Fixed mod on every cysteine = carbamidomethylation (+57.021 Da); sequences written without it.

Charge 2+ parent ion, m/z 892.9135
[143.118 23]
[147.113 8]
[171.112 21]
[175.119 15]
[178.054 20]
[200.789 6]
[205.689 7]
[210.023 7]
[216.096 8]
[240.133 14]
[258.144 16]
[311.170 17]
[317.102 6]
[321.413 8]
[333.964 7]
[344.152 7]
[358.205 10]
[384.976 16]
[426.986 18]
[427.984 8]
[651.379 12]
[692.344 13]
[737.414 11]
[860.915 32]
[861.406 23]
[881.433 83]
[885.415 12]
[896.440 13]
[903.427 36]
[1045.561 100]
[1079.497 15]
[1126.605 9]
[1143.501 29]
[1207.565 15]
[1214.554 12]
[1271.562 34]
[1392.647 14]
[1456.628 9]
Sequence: GISAGQGASCGFGM[Oxidation]RGQK, probability 99%
Calculated mass: 1783.8094 Da | Error: +1.7 ppm | Matched intensity: 43% | Measured neutral mass: 1783.812 Da | Order taken from the database: G1-I2, G5-Q6, G7-A8, S9-C10, G11-F12, G13-Q17
Peak assignments: 147.113 [y1+ +K] | 692.344 [y6+] | 896.440 [y8+ +GF] | 1143.501 [y10+ +SC] | 1271.562 [y12+ +GA] | 1456.628 [y14+ +GQ] | 171.112 [b2+ +GI] | 258.144 [b3+ +S] | 1079.497 [y10-CH4SO+] | 1207.565 [y12-CH4SO+] | 1392.647 [y14-CH4SO+] | 240.133 [b3-H2O+] | 311.170 [b4-H2O+] | 143.118 [a2+] | 860.915 [parent-CH4SO++] | 216.096 [internal SAG] | 344.152 [internal SAGQ] | 861.406 [parent-CH4SO++ isotope]

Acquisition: organism=Arabidopsis thaliana. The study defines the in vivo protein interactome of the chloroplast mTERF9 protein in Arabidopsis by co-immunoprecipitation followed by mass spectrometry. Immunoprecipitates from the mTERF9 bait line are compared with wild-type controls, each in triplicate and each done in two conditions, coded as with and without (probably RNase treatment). The data come from Q Exactive.